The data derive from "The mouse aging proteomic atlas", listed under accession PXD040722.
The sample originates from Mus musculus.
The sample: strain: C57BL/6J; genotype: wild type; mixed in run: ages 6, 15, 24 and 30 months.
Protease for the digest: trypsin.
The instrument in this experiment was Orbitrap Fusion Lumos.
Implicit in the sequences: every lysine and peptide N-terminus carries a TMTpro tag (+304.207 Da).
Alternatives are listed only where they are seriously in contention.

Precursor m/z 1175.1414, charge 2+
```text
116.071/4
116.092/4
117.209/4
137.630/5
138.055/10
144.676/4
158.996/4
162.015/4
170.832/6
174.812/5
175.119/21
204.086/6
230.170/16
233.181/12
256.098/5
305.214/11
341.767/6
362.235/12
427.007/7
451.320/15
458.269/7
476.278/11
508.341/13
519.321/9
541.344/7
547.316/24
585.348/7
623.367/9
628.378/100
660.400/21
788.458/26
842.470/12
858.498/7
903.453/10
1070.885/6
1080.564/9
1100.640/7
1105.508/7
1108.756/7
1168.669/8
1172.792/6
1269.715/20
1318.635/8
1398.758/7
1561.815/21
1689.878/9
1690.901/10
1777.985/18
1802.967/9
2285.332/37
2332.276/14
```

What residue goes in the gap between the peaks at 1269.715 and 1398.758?
Between the peaks lies a gap of 129.043, matching glutamate (E), for which the residue mass is 129.043.

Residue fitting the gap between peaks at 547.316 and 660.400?
The distance between the peaks is 113.084, which fits the residue mass of leucine or isoleucine (L/I), 113.084.

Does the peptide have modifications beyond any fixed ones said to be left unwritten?
No reportable modification.

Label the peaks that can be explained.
{"175.12": "y1 +R", "541.34": "y5", "628.38": "y6 +S", "842.47": "y8 +VD", "1168.67": "y11 +VQV", "1269.72": "y12 +T", "1398.76": "y13 +E", "1561.82": "y14 +Y", "1689.88": "y15 +Q", "1802.97": "y16 +L", "362.24": "b1 +G", "476.28": "b2 +N", "547.32": "b3 +A", "660.40": "b4 +L", "788.46": "b5 +Q", "1080.56": "b7 +YE", "458.27": "b2-H2O", "519.32": "a3", "305.21": "intact tag"}

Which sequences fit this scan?
GNALQYETVQVVDSGPVLR [secure]

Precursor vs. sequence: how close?
Calculation gives m/z 1175.1403, hence an error of +0.9 ppm.